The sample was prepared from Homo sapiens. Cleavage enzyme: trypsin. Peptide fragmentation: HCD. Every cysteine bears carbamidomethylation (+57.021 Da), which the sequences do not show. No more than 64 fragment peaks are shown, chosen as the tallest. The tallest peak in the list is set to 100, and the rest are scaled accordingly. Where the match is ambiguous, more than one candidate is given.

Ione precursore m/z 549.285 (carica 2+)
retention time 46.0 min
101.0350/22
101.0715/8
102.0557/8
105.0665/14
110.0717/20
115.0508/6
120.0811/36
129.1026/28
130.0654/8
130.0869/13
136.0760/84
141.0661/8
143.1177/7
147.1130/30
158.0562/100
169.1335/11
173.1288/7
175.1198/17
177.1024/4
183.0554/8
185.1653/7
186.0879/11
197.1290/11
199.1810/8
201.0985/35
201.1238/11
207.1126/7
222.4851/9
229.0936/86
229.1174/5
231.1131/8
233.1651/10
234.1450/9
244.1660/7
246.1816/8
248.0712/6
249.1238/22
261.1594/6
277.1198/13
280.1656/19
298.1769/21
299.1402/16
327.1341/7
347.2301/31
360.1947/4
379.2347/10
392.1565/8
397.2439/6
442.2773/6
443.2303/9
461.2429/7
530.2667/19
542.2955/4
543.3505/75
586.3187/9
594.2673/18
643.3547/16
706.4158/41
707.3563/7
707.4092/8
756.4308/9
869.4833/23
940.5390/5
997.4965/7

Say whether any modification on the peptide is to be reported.
Yes, it bears carbamylation on the N-terminus.

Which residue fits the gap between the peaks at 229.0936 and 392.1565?
The match is tyrosine (Y): gap 163.0629, residue mass 163.0633.

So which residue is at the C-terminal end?
K = lysine.

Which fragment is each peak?
m/z 101.0350: b1
m/z 129.1026: y1-18
m/z 130.0869: y1-17
m/z 136.0760: immonium Y
m/z 147.1130: y1
m/z 158.0562: b2
m/z 169.1335: int(PV-28)
m/z 173.1288: int(VT-28)
m/z 197.1290: int(PV)
m/z 201.0985: a3
m/z 201.1238: int(VT)
m/z 229.0936: b3
m/z 246.1816: y2
m/z 280.1656: int(PVT-18)
m/z 298.1769: int(PVT)
m/z 299.1402: int(YY-28)
m/z 327.1341: int(YY)
m/z 347.2301: y3
m/z 360.1947: int(YPV)
m/z 392.1565: b4
m/z 397.2439: int(PVTV)
m/z 461.2429: int(YPVT)
m/z 543.3505: y5
m/z 706.4158: y6
m/z 869.4833: y7

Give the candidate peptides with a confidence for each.
[Carbamyl]-GGAYYPVTVK (confidence 99%)

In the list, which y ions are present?
y1, y2, y3, y5, y6 and y7.

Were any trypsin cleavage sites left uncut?
No, none.

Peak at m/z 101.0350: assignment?
m/z 101.0350 = b1; the first residue (G), charge 1+.

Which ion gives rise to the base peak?
The ion b2 accounts for m/z 158.0562: the first 2 residues (GG), charge 1+.